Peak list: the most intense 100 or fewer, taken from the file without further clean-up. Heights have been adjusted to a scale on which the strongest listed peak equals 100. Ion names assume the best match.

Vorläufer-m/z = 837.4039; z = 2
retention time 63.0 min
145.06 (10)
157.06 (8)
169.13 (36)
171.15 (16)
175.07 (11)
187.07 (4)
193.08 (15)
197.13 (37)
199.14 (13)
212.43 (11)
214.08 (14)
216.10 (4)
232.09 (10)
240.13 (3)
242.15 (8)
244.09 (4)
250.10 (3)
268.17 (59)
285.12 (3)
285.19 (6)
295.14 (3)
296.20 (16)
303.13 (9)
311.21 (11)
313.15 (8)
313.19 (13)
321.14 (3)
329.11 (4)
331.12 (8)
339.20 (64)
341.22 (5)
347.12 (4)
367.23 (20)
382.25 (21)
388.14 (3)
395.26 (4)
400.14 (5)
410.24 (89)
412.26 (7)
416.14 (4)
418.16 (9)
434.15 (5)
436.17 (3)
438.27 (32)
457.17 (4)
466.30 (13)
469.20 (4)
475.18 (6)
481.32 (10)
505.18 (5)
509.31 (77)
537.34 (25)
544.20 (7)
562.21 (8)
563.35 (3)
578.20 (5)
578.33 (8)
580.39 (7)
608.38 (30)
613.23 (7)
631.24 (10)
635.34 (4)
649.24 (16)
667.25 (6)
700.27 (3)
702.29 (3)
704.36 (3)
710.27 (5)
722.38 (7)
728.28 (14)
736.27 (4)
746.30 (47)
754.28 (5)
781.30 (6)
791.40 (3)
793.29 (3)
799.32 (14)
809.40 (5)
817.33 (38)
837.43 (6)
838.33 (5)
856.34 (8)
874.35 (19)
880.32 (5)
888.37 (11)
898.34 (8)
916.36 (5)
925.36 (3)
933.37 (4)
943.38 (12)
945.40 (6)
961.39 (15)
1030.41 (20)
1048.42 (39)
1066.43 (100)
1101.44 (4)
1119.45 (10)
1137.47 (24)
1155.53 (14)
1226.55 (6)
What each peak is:
y2: 193.08
y3: 250.10
y4: 321.14
y5: 436.17
y8: 667.25
y9: 754.28
y11: 898.34
y13: 1066.43
y14: 1137.47
b2: 199.14
b3: 296.20
b4: 395.26
b5: 466.30
b6: 537.34
b7: 608.38
y2-H2O: 175.07
y3-H2O: 232.09
y4-H2O: 303.13
y5-H2O: 418.16
y6-H2O: 505.18
y7-H2O: 562.21
y8-H2O: 649.24
y9-H2O: 736.27
y11-H2O: 880.32
y13-H2O: 1048.42
y14-H2O: 1119.45
a2: 171.15
internal AGS: 216.10
internal AAP: 240.13
internal VAA: 242.15
internal DAG: 244.09
internal PVA: 268.17
internal PAGS: 313.15
internal VAAA: 313.19
internal GSDA: 331.12
internal PVAA: 339.20
internal SGSD: 347.12
internal VPVA: 367.23
internal PVAAA: 410.24
First choice: VVPVAAAPAGSSSGSDAGSS
Certainty: 99%
Chemical formula: C68H112N20O29
Calculated monoisotopic mass: 1672.7904 Da
Mass error: +1.7 ppm
Intensity explained: 51%
Bonds covered: 13 of 19
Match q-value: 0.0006
Protein match: GTP cyclohydrolase II (CHLRE_09g393900v5, A0A2K3DDB1)
Taxon: Chlamydomonas reinhardtii

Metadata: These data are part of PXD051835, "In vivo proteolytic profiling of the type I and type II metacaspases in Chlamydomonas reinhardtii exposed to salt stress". Origin (species): Chlamydomonas reinhardtii. Digestion of the proteins employed trypsin. Spectra were acquired on Q Exactive HF.